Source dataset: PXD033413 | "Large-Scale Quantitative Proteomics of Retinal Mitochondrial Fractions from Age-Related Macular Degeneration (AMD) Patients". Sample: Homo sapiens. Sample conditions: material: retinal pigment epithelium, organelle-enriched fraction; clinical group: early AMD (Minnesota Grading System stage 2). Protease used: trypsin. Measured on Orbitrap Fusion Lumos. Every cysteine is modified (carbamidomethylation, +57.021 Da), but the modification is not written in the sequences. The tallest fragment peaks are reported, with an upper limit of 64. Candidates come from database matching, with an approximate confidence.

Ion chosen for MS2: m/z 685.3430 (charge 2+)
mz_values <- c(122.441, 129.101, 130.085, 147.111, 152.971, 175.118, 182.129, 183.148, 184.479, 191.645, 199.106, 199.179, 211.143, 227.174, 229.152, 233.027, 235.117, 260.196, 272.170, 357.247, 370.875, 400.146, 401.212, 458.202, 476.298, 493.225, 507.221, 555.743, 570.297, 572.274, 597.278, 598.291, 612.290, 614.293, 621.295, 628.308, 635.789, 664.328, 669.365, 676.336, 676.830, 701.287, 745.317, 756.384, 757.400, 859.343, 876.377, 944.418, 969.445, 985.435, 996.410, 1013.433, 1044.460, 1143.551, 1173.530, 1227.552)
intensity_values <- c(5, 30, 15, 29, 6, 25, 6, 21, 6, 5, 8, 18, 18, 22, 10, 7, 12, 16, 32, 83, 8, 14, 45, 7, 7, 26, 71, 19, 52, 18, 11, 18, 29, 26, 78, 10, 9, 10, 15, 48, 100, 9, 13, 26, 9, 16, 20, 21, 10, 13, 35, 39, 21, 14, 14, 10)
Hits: {"RRGEDMMHPLK": "99%"}
PTMs: none
Monoisotopic mass: 1368.6755 Da
Precursor error: -2.9 ppm
Intensity explained: 56%
Bond coverage: 5 of 10
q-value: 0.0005
Protein: DnaJ homolog subfamily A member 2 (DNAJA2, O60884)
Residues: 111-121
Organism: Homo sapiens
Residues whose order the peaks leave open: R1-D5
Labelled peaks:
y1-H2O	129.101
y1-NH3	130.085
y1	147.111
int. PL-CO	183.148
int. PL	211.143
int. HP	235.117
y2	260.196
y3	357.247
int. MMH	400.146
y4-H2O	476.298
b8(2+)	507.221
b9(2+)	555.743
b5-NH3	597.278
y10-H2O(2+)	598.291
b10(2+)	612.290
b5	614.293
precursor-H2O(2+)	676.336
precursor-NH3(2+)	676.830
y6	756.384
b7-NH3	859.343
b7	876.377
a8	985.435
b8-NH3	996.410
b8	1013.433